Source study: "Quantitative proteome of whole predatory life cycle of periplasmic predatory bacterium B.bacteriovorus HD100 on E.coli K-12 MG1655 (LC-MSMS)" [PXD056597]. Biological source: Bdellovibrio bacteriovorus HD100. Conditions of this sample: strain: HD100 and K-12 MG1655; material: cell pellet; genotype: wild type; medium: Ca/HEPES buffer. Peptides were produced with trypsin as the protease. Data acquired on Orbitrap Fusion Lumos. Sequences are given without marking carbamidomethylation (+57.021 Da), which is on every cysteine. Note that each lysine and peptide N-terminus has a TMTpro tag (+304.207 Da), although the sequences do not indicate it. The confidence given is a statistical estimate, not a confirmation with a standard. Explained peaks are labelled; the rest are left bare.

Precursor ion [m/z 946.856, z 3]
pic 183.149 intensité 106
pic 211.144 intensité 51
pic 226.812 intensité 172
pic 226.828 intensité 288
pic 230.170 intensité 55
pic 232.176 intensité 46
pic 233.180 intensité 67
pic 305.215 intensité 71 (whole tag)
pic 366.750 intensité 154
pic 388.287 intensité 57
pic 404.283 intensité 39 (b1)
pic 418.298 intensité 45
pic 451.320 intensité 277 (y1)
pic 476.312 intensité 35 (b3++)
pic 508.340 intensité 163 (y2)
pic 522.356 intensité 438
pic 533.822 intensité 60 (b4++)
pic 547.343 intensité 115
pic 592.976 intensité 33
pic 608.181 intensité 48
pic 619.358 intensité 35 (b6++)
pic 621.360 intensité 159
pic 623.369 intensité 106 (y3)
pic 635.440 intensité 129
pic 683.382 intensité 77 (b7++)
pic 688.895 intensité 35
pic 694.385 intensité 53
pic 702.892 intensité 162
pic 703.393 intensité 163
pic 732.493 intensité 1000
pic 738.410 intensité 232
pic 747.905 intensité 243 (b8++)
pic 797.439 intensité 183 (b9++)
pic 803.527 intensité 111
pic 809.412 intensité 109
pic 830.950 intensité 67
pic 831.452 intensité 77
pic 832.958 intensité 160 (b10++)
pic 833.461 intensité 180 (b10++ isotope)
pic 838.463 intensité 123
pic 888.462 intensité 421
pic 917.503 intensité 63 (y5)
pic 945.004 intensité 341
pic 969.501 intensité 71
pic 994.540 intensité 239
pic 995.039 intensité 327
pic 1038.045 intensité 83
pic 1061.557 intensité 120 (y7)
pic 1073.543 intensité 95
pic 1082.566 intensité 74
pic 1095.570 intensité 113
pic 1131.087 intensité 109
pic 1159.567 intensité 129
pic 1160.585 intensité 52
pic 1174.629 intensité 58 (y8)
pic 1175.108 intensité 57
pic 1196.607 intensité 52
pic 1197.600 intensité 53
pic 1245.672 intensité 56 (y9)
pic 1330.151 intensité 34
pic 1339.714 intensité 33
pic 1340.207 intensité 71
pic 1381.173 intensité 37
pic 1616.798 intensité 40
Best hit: VKDDNGQEVALGSFFDGK
Assignment confidence: very high
Runners-up: n/a
Modified residues: only the fixed ones
Molecular formula: C108[13C]21H203N25[15N]6O39
Theoretical neutral mass: 2837.5381 Da
Share of listed intensity explained: 23%
Backbone bonds with an ion: 13 of 17
Taxon: Bdellovibrio bacteriovorus
Stretches of unproven order: K2-D3, N5-G6, G12-S13